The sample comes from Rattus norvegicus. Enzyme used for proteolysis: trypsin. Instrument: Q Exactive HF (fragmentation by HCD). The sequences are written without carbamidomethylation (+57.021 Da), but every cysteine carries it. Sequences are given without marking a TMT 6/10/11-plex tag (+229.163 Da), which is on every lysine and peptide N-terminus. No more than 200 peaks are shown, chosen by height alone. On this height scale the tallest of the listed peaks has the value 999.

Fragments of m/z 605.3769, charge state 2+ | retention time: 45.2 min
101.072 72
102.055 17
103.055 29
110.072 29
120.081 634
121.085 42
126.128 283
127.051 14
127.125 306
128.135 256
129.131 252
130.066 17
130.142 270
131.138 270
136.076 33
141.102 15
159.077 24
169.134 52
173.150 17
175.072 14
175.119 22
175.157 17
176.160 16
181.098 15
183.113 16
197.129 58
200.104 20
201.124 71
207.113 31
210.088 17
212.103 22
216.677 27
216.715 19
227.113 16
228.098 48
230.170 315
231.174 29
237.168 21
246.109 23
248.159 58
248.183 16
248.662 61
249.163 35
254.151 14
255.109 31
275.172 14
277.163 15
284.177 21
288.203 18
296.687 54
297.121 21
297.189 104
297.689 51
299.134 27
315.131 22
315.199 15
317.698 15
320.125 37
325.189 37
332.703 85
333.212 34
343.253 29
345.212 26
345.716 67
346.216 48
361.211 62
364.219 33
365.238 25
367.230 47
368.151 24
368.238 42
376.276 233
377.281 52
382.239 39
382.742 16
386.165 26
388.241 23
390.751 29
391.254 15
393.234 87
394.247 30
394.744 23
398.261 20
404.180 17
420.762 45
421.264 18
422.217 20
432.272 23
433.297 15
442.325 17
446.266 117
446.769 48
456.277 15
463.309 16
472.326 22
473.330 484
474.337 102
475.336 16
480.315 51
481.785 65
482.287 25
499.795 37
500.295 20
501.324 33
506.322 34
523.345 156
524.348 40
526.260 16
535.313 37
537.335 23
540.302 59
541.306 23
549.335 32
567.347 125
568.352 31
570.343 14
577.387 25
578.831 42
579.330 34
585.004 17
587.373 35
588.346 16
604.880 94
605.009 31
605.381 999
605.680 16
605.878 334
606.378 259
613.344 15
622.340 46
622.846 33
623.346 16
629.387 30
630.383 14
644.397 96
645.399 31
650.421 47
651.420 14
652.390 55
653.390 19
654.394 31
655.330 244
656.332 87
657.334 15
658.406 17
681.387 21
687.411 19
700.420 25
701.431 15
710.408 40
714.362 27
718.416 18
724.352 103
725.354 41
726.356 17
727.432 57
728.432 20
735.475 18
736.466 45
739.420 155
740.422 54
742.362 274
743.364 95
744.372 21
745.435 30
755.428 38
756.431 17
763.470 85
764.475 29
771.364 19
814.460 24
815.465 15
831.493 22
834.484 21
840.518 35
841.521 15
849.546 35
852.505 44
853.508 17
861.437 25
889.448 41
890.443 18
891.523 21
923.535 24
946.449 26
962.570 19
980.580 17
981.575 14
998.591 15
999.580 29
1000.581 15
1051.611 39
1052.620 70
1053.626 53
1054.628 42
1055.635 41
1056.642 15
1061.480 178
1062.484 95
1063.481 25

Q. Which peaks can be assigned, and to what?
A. y1 = 376.276 | y2 = 523.345 | y5 = 736.466 | y6 = 849.546 | b1 = 361.211 | b4 = 588.346 | b5 = 687.411 | b6 = 834.484 | y2-NH3 = 506.322 | a1 = 333.212 | parent++ = 605.381 | F immonium = 120.081 | intact tag = 230.170 | reporter = 126.128 | reporter = 127.125 | reporter = 128.135 | reporter = 129.131 | reporter = 130.142 | reporter = 131.138 | F immonium isotope = 121.085 | intact tag isotope = 231.174 | y1 isotope = 377.281 | y2 isotope = 524.348 | parent++ isotope = 605.878 | parent++ 2nd isotope = 606.378

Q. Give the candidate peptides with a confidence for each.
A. MLGGVFK [high]

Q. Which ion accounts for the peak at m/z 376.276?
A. m/z 376.276 = y1; the last residue (K), charge 1+.

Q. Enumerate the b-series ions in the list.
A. b1, b4, b5 and b6.

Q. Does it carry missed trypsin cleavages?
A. No site was missed.

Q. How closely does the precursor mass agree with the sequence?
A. The deviation from the calculated m/z of 605.3751 is +2.9 ppm.